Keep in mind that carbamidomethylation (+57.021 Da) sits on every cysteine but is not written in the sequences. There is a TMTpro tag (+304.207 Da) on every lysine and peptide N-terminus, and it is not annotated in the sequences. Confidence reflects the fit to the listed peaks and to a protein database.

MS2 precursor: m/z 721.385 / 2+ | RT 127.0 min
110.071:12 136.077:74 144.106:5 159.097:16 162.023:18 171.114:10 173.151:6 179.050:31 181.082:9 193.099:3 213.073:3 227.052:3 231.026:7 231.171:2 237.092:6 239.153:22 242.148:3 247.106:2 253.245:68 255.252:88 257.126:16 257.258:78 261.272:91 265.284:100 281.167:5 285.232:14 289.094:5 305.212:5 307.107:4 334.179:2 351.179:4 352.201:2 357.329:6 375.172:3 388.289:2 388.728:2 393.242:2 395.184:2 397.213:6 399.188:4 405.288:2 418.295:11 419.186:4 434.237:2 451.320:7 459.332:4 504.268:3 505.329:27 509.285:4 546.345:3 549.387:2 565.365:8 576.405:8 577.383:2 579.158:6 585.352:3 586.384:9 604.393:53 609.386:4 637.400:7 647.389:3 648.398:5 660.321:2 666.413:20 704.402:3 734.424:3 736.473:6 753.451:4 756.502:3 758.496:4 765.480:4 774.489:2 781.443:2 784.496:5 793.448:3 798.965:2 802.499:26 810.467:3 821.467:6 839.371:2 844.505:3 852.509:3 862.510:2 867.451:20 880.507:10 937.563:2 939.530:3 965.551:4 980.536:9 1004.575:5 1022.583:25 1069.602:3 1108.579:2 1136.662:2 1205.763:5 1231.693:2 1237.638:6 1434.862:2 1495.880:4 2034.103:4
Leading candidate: LSVPTYGLQC
Probability correct: 99%
Modified residues: only the fixed ones
Explained intensity: 26%
Species: Cricetulus griseus
Order not shown by the fragments: P4-T5
Peak assignments: Y immonium (136.08); y1 (179.05); y2-H2O (289.09); intact tag (305.21); y2 (307.11); b1 (418.30); b2 (505.33); a3 (576.41); b3-H2O (586.38); b3 (604.39); b5-H2O (784.50); b5 (802.50); a6 (937.56); b6 (965.55); b7-H2O (1004.58); b7 (1022.58)

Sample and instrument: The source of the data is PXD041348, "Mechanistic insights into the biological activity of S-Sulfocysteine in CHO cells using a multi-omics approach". Derived from Cricetulus griseus. Recorded for this sample: run type: fraction series; strain: CHO-K1 GS; material: cells; extract: tryptic peptides, high pH reversed-phase fraction; fraction: fraction 3. The peptides result from digestion with trypsin. Instrument of acquisition: timsTOF Pro.